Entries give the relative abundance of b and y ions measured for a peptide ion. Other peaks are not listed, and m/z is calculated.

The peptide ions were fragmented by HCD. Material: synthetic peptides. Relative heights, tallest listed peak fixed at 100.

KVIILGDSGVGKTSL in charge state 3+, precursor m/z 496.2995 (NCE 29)
132.102 <6> "y1"
219.134 <4> "y2"
228.171 <2> "b2"
284.215 <1> "b5++"
302.687 <8> "y6++"
312.726 <1> "b6++"
320.182 <4> "y3"
331.198 <2> "y7++"
341.255 <11> "b3"
374.714 <4> "y8++"
413.755 <3> "b8++"
442.266 <1> "b9++"
448.277 <5> "y4"
454.339 <25> "b4"
505.298 <100> "y5"
517.280 <2> "y11++"
567.423 <16> "b5"
604.366 <19> "y6"
624.444 <7> "b6"
634.882 <2> "b13++"
661.388 <21> "y7"
678.398 <3> "b14++"
679.898 <1> "y14++"
739.471 <20> "b7"
748.420 <8> "y8"
826.503 <4> "b8"
883.525 <27> "b9"
920.468 <3> "y10"

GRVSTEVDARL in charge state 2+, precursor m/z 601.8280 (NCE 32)
214.130 <6> "b2"
359.240 <88> "y3"
536.281 <12> "b10++"
573.336 <4> "y5"
630.321 <8> "b6"
702.378 <2> "y6"
729.389 <4> "b7"
803.426 <4> "y7"
844.416 <100> "b8"
890.458 <8> "y8"
915.453 <4> "b9"
989.526 <8> "y9"

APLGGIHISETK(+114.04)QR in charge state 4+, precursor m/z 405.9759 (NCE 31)
152.092 <2> "y2++"
169.097 <31> "b2"
175.119 <30> "y1"
273.161 <2> "y3++"
282.181 <3> "b3"
303.178 <100> "y2"
323.685 <7> "y4++"
396.224 <1> "b5"
409.226 <11> "y9+++"
423.745 <2> "b9++"
428.234 <14> "y10+++"
484.935 <1> "y12+++"
509.308 <4> "b6"
517.286 <6> "y13+++"
545.315 <17> "y3"
556.794 <27> "y8++"
613.336 <54> "y9++"
641.847 <63> "y10++"
646.367 <22> "b7"
670.357 <69> "y11++"
726.900 <16> "y12++"
775.406 <10> "y5"
862.438 <53> "y6"
975.522 <20> "y7"
1112.581 <3> "y8"

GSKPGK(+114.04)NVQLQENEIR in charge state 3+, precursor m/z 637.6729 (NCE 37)
145.061 <7> "b2"
175.119 <43> "y1"
214.119 <5> "b5++"
273.156 <5> "b3"
288.203 <49> "y2"
417.246 <11> "y3"
441.743 <10> "b8++"
531.289 <44> "y4"
660.331 <62> "y5"
669.368 <9> "b6"
783.411 <16> "b7"
788.390 <99> "y6"
819.932 <9> "y13++"
882.479 <10> "b8"
901.474 <100> "y7"
1010.538 <10> "b9"
1029.532 <51> "y8"
1128.601 <12> "y9"
1242.644 <16> "y10"

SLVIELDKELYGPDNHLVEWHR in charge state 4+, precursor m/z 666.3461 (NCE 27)
175.119 <7> "y1"
201.123 <59> "b2"
300.192 <22> "b3"
326.175 <4> "y7+++"
413.276 <4> "b4"
434.883 <4> "y10+++"
453.890 <6> "y11+++"
498.257 <6> "y3"
508.244 <7> "y12+++"
514.287 <6> "b9++"
545.781 <7> "y8++"
627.300 <6> "y4"
631.652 <6> "y15+++"
651.821 <17> "y10++"
669.994 <6> "y16+++"
680.331 <43> "y11++"
707.689 <9> "y17+++"
722.376 <9> "b19+++"
726.368 <11> "y5"
750.703 <44> "y18+++"
761.863 <37> "y12++"
788.397 <78> "y19+++"
818.405 <7> "y13++"
821.420 <100> "y20+++"
839.452 <9> "y6"
882.926 <6> "y14++"
898.524 <2> "b8"
1004.487 <4> "y16++"
1018.539 <6> "b18++"
1027.567 <15> "b9"
1061.029 <4> "y17++"
1125.551 <6> "y18++"
1140.651 <7> "b10"

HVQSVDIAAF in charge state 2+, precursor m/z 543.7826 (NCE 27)
166.086 <89> "y1"
237.123 <54> "y2"
308.160 <4> "y3"
333.664 <8> "b6++"
365.193 <6> "b3"
390.206 <39> "b7++"
452.225 <3> "b4"
461.243 <3> "b9++"
551.294 <9> "b5"
666.321 <89> "b6"
779.405 <82> "b7"
850.442 <100> "b8"
921.479 <45> "b9"

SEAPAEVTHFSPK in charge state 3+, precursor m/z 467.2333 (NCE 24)
217.082 <63> "b2"
244.166 <7> "y2"
288.119 <13> "b3"
331.198 <4> "y3"
408.224 <1> "y7++"
472.745 <3> "y8++"
478.266 <3> "y4"
508.264 <9> "y9++"
556.790 <100> "y10++"
592.309 <81> "y11++"
615.325 <3> "y5"
656.830 <2> "y12++"
716.373 <6> "y6"
815.441 <5> "y7"
944.484 <5> "y8"
1015.521 <5> "y9"